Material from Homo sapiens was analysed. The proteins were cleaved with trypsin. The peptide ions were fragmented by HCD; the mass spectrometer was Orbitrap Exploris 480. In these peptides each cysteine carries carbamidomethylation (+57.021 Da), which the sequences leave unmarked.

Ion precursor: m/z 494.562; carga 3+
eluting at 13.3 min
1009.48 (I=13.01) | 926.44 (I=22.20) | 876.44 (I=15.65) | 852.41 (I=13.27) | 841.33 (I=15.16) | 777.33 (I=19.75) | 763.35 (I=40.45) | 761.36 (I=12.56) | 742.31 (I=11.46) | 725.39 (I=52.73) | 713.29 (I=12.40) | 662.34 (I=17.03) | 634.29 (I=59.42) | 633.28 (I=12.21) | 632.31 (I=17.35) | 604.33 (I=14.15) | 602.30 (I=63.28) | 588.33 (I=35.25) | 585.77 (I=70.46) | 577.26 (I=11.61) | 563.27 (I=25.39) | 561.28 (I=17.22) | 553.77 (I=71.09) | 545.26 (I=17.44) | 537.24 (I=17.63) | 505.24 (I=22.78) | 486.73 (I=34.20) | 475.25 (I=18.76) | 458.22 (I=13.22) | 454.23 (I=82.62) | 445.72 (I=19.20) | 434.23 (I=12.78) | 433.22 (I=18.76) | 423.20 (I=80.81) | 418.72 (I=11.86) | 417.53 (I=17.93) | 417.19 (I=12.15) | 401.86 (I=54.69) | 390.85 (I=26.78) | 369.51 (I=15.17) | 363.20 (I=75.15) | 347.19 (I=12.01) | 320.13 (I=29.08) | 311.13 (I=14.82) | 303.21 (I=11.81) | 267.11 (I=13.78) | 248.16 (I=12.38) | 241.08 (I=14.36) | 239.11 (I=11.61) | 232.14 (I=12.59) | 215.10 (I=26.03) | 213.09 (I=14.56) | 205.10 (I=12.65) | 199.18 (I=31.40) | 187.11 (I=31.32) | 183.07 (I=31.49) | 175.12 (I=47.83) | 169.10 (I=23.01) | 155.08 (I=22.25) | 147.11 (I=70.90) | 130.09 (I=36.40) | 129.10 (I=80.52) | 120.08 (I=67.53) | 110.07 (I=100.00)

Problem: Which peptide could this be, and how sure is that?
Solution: VDPPM[+15.9949]GEEGNHKR (firm, 99%)

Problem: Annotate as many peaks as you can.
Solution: 175.12 [y1], 303.21 [y2], 926.44 [y8], 537.24 [y9++], 585.77 [y10++], 390.85 [y10+++], 634.29 [y11++], 423.20 [y11+++], 215.10 [b2], 742.31 [b7], 1009.48 [y9-CH4SO], 505.24 [y9-CH4SO++], 553.77 [y10-CH4SO++], 577.26 [y10-NH3++], 602.30 [y11-CH4SO++], 187.11 [a2], 110.07 [immonium H]